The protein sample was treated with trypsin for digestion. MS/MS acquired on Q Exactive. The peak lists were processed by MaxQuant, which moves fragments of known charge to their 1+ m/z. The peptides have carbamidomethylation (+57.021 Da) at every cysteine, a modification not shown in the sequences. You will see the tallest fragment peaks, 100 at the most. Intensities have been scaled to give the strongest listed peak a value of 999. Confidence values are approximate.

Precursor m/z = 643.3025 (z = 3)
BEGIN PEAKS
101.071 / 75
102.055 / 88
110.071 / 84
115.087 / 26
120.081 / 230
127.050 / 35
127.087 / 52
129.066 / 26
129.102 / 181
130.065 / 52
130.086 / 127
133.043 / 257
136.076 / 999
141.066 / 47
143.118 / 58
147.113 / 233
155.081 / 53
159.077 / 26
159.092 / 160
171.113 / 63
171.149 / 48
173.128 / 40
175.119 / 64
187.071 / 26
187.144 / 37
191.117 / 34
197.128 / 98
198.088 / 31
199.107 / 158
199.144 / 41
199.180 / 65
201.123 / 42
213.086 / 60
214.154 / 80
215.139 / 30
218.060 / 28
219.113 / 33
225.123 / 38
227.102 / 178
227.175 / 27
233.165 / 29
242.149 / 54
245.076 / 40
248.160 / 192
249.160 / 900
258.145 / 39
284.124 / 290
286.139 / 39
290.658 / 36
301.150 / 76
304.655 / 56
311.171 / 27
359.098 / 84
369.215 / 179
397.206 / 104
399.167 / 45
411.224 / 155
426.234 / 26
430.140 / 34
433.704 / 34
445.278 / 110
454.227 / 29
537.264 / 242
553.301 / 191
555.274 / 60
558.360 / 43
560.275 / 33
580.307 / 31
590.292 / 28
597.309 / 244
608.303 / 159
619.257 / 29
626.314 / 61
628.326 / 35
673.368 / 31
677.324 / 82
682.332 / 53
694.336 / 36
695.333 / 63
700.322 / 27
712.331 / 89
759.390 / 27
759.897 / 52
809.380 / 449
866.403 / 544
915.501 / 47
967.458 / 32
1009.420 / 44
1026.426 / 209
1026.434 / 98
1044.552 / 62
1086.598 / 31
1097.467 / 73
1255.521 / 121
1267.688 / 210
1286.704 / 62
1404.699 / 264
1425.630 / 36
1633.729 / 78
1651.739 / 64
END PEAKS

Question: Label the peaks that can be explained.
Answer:
mz,ion
147.113,y1 +K
248.160,y2 +T
411.224,y3 +Y
597.309,y4 +W
712.331,y5 +D
809.380,y6 +P
866.403,y7 +G
433.704,y7 2+
1026.434,y8 +C
1097.467,y9 +A
1255.521,y11 +GT
1425.630,y13 +GL
1651.739,y15 +PE
560.275,b5
673.368,b6 +L
129.102,y1-H2O
130.086,y1-NH3
1009.420,y8-NH3
619.257,y11-H2O 2+
1633.729,y15-H2O
249.160,a2
127.087,int GP-CO
141.066,int GT-H2O
143.118,int GL-CO
155.081,int GP
159.077,int GT
171.113,int GL
187.071,int EG
199.107,int PE-CO
213.086,int PD
218.060,int CG
227.102,int PE
284.124,int PEG
397.206,int IPEG
399.167,int PDW
430.140,int CGPD
454.227,int PEGLG
555.274,int PEGLGT
102.055,imm(E)
133.043,imm(C(cam))
136.076,imm(Y)
159.092,imm(W)

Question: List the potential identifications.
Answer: YIPEGLGTACGPDWYTK 0.99

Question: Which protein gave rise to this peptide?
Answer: Opsin-1, short-wave-sensitive 1 (opn1sw1, Q9W6A9), residues 171 to 187.

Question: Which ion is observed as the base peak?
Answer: Ion: imm(Y). m/z: 136.076. Corresponds to the immonium ion of tyrosine.